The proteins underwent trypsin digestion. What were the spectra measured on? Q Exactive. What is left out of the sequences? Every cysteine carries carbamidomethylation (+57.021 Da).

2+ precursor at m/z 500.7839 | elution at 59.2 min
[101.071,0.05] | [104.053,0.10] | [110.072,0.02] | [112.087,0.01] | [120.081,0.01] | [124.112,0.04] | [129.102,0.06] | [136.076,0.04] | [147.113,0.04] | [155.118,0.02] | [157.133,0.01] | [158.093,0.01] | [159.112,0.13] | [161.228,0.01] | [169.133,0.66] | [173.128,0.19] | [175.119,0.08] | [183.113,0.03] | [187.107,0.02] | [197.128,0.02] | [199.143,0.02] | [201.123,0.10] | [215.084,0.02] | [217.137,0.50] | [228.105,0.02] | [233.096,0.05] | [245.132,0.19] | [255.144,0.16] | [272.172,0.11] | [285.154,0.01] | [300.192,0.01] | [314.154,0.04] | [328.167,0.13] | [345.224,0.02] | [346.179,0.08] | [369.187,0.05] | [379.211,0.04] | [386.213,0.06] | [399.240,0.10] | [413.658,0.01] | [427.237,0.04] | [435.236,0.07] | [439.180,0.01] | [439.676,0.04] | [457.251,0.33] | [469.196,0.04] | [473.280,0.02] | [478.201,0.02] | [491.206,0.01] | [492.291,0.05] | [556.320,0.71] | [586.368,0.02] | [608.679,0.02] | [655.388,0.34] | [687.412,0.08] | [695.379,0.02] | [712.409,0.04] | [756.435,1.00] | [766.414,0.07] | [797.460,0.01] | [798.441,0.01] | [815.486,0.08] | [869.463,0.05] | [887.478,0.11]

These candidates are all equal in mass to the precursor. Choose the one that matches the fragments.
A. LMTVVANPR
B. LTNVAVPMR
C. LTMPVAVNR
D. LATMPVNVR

A, that is, LMTVVANPR.

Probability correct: 99%
Matched peaks:
104.053 immonium M
112.087 immonium R-NH3
158.093 y1-NH3
173.128 internal-TV-CO
175.119 y1
183.113 internal-TV-H2O
199.143 internal-VV
201.123 internal-TV
215.084 internal-MT-H2O
217.137 a2
233.096 internal-MT
245.132 b2
255.144 y2-NH3
272.172 y2
285.154 internal-VAN
300.192 internal-TVV
328.167 b3-H2O
346.179 b3
369.187 y3-NH3
386.213 y3
427.237 b4-H2O
435.236 y8-H2O(2+)
457.251 y4
556.320 y5
655.388 y6
756.435 y7
869.463 y8-H2O
887.478 y8